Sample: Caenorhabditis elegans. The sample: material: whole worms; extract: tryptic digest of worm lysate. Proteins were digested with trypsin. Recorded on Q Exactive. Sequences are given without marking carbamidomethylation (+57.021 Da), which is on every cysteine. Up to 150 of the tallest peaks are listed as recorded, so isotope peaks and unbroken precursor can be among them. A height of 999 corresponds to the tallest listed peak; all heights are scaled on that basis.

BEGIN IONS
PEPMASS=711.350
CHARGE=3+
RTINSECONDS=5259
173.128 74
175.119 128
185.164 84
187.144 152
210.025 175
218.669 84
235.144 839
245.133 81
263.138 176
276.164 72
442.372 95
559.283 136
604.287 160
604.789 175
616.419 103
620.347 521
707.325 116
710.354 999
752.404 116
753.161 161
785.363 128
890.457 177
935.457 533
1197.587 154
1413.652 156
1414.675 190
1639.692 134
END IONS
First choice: YVGQATVSEFEETAPGKYR
Probability correct: 0.90
Elemental formula: C95H142N24O32
Backbone bonds with an ion: 5 of 18
Measured neutral mass: 2131.028 Da
Explained peaks: 175.119 -> y1+, 235.144 -> a2+, 245.133 -> b2-H2O+, 263.138 -> b2+, 620.347 -> y5+, 707.325 -> y12++, 935.457 -> b9+, 1197.587 -> y10+, 1413.652 -> y12+